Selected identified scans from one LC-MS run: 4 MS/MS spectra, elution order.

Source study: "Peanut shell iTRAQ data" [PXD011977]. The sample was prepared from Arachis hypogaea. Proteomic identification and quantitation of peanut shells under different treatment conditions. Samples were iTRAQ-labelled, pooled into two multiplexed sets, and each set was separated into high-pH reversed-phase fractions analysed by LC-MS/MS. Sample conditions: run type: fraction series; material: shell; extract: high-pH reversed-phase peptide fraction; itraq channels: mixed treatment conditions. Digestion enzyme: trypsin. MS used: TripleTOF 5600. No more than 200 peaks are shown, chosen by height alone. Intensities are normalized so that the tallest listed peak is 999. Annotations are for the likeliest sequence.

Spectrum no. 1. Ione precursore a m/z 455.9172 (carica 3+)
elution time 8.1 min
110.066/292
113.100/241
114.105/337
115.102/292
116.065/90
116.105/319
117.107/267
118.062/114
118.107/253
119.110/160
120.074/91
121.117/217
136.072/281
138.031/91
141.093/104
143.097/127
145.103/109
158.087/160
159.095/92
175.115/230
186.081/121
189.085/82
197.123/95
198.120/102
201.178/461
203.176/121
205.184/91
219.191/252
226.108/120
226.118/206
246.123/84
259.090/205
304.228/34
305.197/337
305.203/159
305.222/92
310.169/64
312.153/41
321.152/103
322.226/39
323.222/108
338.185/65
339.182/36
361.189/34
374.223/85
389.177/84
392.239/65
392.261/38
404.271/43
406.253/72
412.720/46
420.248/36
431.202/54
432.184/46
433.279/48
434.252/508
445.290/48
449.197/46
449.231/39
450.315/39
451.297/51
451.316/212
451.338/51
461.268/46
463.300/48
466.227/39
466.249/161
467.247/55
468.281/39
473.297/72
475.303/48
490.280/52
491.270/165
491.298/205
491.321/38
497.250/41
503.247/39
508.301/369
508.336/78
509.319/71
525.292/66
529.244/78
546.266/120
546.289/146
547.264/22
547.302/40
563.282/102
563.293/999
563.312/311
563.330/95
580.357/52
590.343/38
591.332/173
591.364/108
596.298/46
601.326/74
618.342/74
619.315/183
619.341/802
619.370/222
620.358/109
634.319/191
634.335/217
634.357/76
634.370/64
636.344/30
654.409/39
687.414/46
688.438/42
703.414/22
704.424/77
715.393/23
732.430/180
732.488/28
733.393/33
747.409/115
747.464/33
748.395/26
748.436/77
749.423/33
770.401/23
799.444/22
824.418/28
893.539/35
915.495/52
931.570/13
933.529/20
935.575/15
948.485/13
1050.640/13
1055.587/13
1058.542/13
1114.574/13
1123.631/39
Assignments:
338.19: y2 +YR
466.25: y3 +Q
563.29: y4 +P
634.34: y5 +A
747.41: y6 +L
434.25: b1 +(+304.21)-E
491.27: b2 +G
619.34: b3 +Q
732.43: b4 +L
321.15: y2-NH3
546.27: y4-NH3
601.33: b3-H2O
715.39: b4-NH3
406.25: a1
591.33: a3
704.42: a4
114.11: reporter ion
115.10: reporter ion
116.11: reporter ion
117.11: reporter ion
118.11: reporter ion
119.11: reporter ion
121.12: reporter ion
Candidate sequences:
#1 (+304.21)-EGQLAPQYR - high
Matched intensity: 36%; Precursor neutral mass: 1364.730 Da

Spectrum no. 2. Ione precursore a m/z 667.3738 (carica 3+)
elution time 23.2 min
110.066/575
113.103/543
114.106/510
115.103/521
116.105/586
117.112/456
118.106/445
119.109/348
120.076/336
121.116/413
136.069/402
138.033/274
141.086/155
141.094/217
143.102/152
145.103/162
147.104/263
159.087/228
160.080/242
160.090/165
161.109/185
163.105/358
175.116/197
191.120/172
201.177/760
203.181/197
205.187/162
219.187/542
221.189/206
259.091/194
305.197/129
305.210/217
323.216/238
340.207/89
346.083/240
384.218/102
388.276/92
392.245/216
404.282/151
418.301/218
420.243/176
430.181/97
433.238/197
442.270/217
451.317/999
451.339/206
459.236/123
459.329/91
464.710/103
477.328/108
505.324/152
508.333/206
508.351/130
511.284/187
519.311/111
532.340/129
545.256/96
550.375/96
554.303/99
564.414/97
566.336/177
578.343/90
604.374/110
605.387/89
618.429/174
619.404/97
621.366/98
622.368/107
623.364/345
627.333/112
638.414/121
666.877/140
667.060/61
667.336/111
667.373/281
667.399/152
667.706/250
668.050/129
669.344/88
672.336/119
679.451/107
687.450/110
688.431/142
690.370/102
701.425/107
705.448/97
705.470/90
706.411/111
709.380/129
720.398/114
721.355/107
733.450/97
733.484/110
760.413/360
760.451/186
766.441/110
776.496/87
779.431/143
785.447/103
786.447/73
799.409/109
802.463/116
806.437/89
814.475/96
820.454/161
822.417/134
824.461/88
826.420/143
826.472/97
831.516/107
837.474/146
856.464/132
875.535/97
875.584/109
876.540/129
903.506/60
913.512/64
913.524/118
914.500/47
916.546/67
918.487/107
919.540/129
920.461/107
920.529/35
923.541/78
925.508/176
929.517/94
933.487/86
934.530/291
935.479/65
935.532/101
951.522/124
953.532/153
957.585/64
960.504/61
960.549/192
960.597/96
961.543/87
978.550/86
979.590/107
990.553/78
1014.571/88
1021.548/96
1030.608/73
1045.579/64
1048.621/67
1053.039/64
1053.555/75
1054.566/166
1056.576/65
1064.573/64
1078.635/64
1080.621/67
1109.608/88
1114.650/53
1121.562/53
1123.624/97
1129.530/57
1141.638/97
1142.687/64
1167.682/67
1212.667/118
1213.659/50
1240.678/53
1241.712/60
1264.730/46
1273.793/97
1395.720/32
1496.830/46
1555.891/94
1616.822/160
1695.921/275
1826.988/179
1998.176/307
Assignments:
451.32: y1 +K(+304.21)
508.33: y2 +G
623.36: y3 +D
760.41: y4 +H
392.25: b1 +(+304.21)-S
505.32: b2 +I
705.45: b4 +IS
978.55: b6 +WS
1240.68: b8 +YV
960.55: b6-H2O
1123.62: b7-H2O
477.33: a2
667.37: p 3+
305.21: cleaved tag
113.10: reporter ion
114.11: reporter ion
115.10: reporter ion
116.11: reporter ion
117.11: reporter ion
118.11: reporter ion
119.11: reporter ion
121.12: reporter ion
667.71: p 3+ 13C
Candidate sequences:
#1 (+304.21)-SIISWSYVHDGK(+304.21) - high
Matched intensity: 27%; Precursor neutral mass: 1999.100 Da

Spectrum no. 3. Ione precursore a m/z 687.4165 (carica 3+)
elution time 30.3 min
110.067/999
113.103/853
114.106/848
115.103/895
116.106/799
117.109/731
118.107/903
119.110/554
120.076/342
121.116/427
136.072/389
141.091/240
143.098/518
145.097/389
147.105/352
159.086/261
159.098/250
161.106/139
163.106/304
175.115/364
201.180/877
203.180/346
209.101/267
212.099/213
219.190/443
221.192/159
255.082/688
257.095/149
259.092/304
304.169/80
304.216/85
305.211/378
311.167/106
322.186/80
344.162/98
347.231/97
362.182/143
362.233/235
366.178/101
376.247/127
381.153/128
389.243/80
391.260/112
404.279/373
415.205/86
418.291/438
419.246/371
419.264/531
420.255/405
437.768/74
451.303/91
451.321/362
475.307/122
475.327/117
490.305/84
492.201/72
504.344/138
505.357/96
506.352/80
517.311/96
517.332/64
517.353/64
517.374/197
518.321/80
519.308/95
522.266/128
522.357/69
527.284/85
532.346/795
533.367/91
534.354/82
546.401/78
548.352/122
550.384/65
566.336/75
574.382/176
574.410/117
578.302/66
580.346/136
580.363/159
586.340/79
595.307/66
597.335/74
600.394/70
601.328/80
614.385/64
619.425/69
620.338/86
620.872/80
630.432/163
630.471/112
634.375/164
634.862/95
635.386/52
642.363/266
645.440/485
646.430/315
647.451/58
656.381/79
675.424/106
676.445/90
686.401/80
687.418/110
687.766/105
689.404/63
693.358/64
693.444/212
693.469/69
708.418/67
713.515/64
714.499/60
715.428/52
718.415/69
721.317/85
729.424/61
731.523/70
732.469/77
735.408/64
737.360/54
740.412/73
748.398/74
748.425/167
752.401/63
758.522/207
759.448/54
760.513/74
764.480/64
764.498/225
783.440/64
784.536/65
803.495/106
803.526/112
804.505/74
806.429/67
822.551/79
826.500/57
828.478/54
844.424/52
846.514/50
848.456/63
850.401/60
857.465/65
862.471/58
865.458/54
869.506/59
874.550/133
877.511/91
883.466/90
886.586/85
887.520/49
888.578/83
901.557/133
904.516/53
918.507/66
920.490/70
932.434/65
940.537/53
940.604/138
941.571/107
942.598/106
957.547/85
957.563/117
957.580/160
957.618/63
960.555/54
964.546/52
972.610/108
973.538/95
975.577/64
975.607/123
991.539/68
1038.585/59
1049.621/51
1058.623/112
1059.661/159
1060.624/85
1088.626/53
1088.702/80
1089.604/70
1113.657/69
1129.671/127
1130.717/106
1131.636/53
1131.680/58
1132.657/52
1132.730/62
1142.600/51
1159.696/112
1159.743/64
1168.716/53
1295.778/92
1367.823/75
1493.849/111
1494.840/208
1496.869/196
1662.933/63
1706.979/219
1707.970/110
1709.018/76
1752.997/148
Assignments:
451.32: y1 +K(+304.21)
580.36: y2 +E
693.44: y3 +L
347.23: y3 2+
764.48: y4 +A
901.56: y5 +H
418.29: b1 +(+304.21)-L
475.33: b2 +G
574.38: b3 +V
675.42: b4 +T
803.50: b5 +Q
975.58: b7 +AT
1159.70: b9 +IA
1367.82: b11 +HA
1168.72: y8-H2O
620.87: y9-NH3 2+
735.41: y11-NH3 2+
957.56: b7-H2O
546.40: a3
687.42: p 3+
305.21: cleaved tag
113.10: reporter ion
114.11: reporter ion
115.10: reporter ion
116.11: reporter ion
117.11: reporter ion
118.11: reporter ion
119.11: reporter ion
121.12: reporter ion
804.51: b5 13C
Candidate sequences:
#1 (+304.21)-LGVTQATIAHALEK(+304.21) - fairly high
Matched intensity: 27%; Precursor neutral mass: 2059.228 Da

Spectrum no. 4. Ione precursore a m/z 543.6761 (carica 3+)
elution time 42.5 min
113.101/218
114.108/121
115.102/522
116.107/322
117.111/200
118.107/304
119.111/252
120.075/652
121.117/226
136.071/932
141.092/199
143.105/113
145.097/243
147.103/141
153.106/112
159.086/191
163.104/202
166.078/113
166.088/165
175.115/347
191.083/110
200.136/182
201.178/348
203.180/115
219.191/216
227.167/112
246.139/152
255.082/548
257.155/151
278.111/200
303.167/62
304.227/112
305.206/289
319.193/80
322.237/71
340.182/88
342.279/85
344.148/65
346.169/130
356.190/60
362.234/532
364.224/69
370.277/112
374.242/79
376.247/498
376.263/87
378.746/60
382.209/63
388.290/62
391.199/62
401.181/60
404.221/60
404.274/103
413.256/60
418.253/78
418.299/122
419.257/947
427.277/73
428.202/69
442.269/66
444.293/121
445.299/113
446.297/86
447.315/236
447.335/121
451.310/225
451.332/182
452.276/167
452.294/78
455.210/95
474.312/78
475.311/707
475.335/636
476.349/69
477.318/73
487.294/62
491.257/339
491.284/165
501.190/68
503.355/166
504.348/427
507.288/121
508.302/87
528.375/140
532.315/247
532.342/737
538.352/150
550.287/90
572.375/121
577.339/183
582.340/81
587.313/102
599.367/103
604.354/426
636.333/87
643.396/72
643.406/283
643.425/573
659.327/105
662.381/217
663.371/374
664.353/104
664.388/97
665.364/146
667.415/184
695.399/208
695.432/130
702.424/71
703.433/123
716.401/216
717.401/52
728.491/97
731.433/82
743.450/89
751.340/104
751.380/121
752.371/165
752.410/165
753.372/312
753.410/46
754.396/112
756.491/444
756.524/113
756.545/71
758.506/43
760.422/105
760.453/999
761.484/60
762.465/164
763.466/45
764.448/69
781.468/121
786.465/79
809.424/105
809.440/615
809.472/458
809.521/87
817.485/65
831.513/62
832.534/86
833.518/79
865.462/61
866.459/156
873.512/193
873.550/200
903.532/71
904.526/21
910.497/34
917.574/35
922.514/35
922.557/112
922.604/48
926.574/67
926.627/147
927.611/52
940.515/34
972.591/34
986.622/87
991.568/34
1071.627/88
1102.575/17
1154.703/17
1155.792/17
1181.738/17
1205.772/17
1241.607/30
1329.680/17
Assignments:
404.22: y3 +TQR
491.26: y4 +S
760.42: y7 +GVI
873.51: y8 +L
362.23: b1 +(+304.21)-G
475.31: b2 +I
572.38: b3 +P
643.41: b4 +A
756.49: b5 +I
587.31: y5-NH3
447.32: a2
728.49: a5
113.10: reporter ion
114.11: reporter ion
115.10: reporter ion
116.11: reporter ion
117.11: reporter ion
118.11: reporter ion
119.11: reporter ion
121.12: reporter ion
Candidate sequences:
#1 (+304.21)-GIPAILGVISTQR - fairly high
Matched intensity: 19%; Precursor neutral mass: 1628.006 Da